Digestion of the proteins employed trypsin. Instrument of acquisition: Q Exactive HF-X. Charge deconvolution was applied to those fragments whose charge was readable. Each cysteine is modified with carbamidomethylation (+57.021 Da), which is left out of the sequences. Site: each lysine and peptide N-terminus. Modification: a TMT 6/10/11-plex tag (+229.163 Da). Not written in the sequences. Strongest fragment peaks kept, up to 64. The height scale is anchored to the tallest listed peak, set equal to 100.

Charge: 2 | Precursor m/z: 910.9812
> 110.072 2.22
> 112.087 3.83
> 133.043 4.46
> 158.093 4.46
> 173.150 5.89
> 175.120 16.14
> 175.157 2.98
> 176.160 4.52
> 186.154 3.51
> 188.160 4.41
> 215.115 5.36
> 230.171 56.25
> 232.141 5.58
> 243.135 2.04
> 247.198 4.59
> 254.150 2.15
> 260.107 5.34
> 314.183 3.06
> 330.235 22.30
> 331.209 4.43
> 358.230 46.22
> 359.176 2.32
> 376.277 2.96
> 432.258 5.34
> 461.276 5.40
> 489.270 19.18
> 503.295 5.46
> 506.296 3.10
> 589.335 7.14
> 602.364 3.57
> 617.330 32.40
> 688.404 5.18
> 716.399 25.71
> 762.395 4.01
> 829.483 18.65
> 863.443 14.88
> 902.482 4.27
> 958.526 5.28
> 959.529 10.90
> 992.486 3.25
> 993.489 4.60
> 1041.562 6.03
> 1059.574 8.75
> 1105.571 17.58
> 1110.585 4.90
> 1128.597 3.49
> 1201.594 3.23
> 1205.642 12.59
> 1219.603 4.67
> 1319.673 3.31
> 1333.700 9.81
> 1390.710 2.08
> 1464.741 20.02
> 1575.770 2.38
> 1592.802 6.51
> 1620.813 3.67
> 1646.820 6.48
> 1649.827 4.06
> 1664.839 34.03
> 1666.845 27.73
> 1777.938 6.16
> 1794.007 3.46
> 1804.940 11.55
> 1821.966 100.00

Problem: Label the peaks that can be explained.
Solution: imm R-NH3 at 112.087, imm C(cam) at 133.043, y_1-NH3 at 158.093, y_1 at 175.120, y_2-NH3 at 215.115, tag ion at 230.171, y_2 at 232.141, LE internal at 243.135, MQ internal at 260.107, y_3-NH3 at 314.183, a_1 at 330.235, y_3 at 331.209, b_1 at 358.230, MQV internal at 359.176, y_4 at 432.258, a_2 at 461.276, b_2 at 489.270, y_5 at 503.295, a_3 at 589.335, y_6 at 602.364, b_3 at 617.330, a_4 at 688.404, b_4 at 716.399, y_7 at 762.395, b_5 at 829.483, y_8 at 863.443, b_6 at 958.526, y_9 at 992.486, b_7-H2O at 1041.562, b_7 at 1059.574, y_10 at 1105.571, b_8-H2O at 1201.594, b_8 at 1219.603

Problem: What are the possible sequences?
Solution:
#1 QMQVLETCVATVGR (0.99)

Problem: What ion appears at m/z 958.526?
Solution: The ion b_6 accounts for m/z 958.526: the first 6 residues (QMQVLE), charge 1+.

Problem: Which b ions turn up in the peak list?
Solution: b1, b2, b3, b4, b5, b6, b7 and b8.

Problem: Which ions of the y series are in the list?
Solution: y1, y2, y3, y4, y5, y6, y7, y8, y9 and y10.

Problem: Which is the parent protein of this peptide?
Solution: Large ribosomal subunit protein uL2m (MRPL2, Q5T653), residues 233 to 246.